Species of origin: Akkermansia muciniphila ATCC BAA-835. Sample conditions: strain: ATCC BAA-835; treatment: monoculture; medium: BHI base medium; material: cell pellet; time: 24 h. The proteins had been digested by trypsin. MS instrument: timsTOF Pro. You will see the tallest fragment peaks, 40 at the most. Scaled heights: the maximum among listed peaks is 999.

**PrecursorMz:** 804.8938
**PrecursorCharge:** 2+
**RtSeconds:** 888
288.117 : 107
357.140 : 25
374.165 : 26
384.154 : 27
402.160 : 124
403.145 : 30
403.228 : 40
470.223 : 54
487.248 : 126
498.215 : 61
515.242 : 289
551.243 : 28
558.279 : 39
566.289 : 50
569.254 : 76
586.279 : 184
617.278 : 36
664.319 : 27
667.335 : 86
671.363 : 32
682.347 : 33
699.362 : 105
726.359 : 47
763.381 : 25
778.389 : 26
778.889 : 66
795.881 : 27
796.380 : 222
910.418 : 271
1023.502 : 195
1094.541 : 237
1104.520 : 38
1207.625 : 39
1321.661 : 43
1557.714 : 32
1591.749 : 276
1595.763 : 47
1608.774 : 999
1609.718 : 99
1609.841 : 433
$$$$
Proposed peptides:
#1 TGENIALNETYVER 99%
Elemental formula: C68H109N19O26 | Calculated monoisotopic mass: 1607.7791 Da | Mass error: -3.8 ppm | Bond coverage: 9 of 13 | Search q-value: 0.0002
Assignments: 288.117 b3, 374.165 a4, 402.160 b4, 403.228 y3, 487.248 a5, 498.215 b5-NH3, 515.242 b5, 566.289 y4, 569.254 b6-NH3, 586.279 b6, 667.335 y5, 671.363 a7, 699.362 b7, 795.881 p-H2O^2, 796.380 y6, 910.418 y7, 1023.502 y8, 1094.541 y9, 1207.625 y10, 1321.661 y11, 1608.774 p